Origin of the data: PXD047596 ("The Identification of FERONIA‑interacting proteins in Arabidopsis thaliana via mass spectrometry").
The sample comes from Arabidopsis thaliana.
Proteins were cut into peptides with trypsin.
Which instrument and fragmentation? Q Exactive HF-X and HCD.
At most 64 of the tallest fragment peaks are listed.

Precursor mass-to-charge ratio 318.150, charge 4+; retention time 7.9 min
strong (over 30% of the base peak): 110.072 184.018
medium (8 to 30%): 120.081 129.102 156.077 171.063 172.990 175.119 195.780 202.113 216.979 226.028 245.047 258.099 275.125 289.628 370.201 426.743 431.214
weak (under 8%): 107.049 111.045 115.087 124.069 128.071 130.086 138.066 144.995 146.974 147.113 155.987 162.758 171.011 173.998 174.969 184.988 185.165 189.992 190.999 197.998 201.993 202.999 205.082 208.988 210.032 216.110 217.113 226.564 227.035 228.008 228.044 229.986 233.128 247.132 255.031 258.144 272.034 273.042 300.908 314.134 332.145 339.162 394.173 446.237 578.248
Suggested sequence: HHGVM(ox)VGM(ox)NQK (0.98)
Calculated mass: 1268.5754 Da | Intensity explained: 34% | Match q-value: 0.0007
Ion assignments: 110.072 is imm(H), 275.125 is b(2), 129.102 is y(1)-H2O, 289.628 is b(5)++, 431.214 is b(4), 147.113 is y(1), 258.144 is y(2)-NH3, 130.086 is y(1)-NH3, 138.066 is b(2)++, 247.132 is a(2), 578.248 is b(5), 216.110 is b(4)++, 314.134 is b(3)-H2O, 332.145 is b(3), 339.162 is b(6)++